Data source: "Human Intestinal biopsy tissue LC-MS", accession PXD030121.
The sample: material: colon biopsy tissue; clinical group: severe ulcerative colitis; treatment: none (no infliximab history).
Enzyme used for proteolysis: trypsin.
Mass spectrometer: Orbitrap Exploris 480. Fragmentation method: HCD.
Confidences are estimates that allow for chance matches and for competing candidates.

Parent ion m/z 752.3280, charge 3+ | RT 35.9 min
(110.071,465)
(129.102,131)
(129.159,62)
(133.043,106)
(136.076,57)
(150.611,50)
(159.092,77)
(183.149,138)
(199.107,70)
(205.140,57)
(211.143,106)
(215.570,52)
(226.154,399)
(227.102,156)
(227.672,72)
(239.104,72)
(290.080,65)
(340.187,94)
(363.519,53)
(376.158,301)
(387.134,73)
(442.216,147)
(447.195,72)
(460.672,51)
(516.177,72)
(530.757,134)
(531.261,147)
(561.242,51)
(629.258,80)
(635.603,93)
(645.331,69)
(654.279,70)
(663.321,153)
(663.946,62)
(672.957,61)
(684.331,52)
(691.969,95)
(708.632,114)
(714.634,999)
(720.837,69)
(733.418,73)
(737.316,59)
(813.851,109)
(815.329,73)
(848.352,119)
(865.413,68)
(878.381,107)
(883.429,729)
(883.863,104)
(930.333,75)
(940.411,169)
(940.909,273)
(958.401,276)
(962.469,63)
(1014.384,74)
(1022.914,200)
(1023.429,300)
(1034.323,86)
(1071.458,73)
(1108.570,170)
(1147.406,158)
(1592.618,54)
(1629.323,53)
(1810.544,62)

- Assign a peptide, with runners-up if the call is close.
  1) LPEC[+57.0215]EADDGC[+57.0215]PKPPEIAHGY (confidence 0.99)

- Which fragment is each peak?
  714.634 = y19+++ | 883.429 = y8 | 110.071 = Imm-H | 226.154 = internal PK | 376.158 = y3 | 958.401 = y17++ | 940.909 = b17++ isotope | 1022.914 = y18++ | 1108.570 = y10 | 940.411 = b17++ | 1147.406 = b10 | 227.102 = internal PE | 663.321 = y12++ | 442.216 = y8++ | 183.149 = a2 | 848.352 = b15++ | 813.851 = y15++ | 878.381 = y16++ | 211.143 = b2 | 133.043 = Imm-C(cam) | 340.187 = b3 | 629.258 = b5 | 930.333 = b8 | 815.329 = b7 | 1071.458 = y19++ | 387.134 = internal PEC[+57.0215] | 447.195 = y4 | 516.177 = internal PEC[+57.0215]E | 239.104 = y2 | 199.107 = internal PE-CO | 645.331 = internal PPEIAH | 720.837 = y13++ | 865.413 = y8-H2O | 290.080 = internal EC[+57.0215] | 136.076 = Imm-Y